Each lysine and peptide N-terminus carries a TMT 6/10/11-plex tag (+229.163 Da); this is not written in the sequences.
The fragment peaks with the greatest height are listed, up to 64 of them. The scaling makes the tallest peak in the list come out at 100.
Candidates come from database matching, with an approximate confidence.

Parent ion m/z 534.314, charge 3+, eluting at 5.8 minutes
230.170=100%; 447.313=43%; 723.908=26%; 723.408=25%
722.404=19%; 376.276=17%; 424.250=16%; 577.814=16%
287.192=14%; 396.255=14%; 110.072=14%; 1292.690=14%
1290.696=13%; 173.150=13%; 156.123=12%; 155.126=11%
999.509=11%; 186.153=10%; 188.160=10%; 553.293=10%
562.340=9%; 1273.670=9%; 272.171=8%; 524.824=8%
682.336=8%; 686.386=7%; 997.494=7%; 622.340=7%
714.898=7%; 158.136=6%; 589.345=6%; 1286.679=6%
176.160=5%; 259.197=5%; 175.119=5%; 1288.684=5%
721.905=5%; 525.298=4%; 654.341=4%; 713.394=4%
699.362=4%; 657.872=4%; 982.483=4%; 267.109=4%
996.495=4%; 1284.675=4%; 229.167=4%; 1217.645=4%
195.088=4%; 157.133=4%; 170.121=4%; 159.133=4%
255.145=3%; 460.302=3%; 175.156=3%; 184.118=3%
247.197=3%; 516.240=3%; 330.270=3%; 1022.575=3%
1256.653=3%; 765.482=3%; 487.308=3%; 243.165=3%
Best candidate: GHEEKDAK, 99%
Modified residues: only the fixed ones
Calculated mass: 1599.9189 Da
Bond coverage: 7 of 7
Taxon: Pisum sativum
Observed mass: 1599.920 Da
Residues the ladder does not order: none
Fragment matches:
- 110.072: imm(H)
- 230.170: whole tag
- 259.197: a(1)
- 287.192: b(1)
- 376.276: y(1)
- 396.255: a(2)
- 424.250: b(2)
- 447.313: y(2)
- 460.302: y(4)^2
- 524.824: y(5)^2
- 525.298: a(3)
- 553.293: b(3)
- 562.340: y(3)
- 577.814: b(6)^2
- 589.345: y(6)^2
- 654.341: a(4)
- 657.872: y(7)^2
- 682.336: b(4)
- 1022.575: b(5)-17

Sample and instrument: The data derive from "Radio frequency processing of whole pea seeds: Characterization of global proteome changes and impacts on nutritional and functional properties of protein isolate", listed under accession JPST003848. Sample organism: Lathyrus oleraceus subsp. oleraceus. Sample details: material: seed protein isolate. The protein sample was treated with trypsin for digestion. Which instrument and fragmentation? Q Exactive and HCD.